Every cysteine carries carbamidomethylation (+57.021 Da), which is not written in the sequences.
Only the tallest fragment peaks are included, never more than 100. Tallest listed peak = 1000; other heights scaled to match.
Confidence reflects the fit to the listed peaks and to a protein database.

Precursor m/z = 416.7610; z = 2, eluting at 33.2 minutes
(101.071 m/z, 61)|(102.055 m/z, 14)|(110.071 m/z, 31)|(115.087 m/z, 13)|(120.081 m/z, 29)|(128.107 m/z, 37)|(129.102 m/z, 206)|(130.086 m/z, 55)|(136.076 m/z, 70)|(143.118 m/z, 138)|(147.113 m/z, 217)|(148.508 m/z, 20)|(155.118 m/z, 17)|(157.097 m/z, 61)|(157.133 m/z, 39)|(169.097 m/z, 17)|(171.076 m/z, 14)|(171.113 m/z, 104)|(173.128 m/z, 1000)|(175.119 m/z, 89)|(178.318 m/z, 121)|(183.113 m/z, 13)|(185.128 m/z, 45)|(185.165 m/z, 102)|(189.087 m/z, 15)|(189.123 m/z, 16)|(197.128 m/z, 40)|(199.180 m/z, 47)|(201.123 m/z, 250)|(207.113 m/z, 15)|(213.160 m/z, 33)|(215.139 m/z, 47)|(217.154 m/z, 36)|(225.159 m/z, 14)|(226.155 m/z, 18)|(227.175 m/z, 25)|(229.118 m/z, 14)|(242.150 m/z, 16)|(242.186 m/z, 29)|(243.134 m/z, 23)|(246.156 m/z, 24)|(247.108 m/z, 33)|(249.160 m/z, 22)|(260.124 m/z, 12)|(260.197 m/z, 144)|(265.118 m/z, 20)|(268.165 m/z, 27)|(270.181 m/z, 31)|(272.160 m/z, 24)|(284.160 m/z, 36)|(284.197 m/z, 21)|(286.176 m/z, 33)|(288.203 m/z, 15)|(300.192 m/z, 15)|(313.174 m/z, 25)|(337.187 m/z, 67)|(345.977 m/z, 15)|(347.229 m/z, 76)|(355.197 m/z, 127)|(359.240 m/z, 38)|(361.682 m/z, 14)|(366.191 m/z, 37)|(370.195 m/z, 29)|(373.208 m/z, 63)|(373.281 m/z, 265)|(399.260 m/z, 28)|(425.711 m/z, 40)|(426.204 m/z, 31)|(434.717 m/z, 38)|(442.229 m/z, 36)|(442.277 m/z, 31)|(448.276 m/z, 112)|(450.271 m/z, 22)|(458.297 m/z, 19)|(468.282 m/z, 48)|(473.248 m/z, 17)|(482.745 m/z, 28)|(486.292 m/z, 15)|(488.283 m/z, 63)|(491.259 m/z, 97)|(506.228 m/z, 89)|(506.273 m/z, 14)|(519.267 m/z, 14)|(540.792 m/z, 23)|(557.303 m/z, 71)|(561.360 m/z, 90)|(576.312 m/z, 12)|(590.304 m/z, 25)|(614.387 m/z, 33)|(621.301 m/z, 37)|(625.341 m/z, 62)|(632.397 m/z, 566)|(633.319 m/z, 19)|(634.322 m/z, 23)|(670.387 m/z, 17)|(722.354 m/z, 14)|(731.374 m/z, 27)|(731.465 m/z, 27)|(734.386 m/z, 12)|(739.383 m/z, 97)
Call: TVALTSIK (99%)
Chemical formula: C37H69N9O12
Monoisotopic mass: 831.5066 Da
Measured neutral mass: 831.507 Da
Fragment ions: 147.113 y1; 260.197 y2; 347.229 y3; 448.276 y4; 561.360 y5; 632.397 y6; 731.465 y7; 201.123 b2; 272.160 b3; 486.292 b5; 129.102 y1-H2O; 130.086 y1-NH3; 242.186 y2-H2O; 614.387 y6-H2O; 183.113 b2-H2O; 468.282 b5-H2O; 173.128 a2; 458.297 a5; 157.133 AL-CO internal; 171.076 TS-H2O internal; 185.128 AL internal; 189.087 TS internal; 197.128 LT-H2O internal; 215.139 LT internal; 268.165 ALT-H2O internal; 284.197 VAL internal; 286.176 ALT internal; 373.208 ALTS internal
Likely co-fragmented peptide: VAVLENHELAR [z=3] - 171.113 b2; 175.119 y1; 246.156 y2; 270.181 b3; 359.240 y3; 488.283 y4; 625.341 y5; 739.383 y6

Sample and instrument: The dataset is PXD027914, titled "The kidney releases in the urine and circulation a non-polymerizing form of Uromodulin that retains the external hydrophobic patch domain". Sample details: organism: Homo sapiens; method: Orbitrap Fusion Lumos, trypsin digest, EThcD. Enzyme: trypsin. Fragmented using HCD.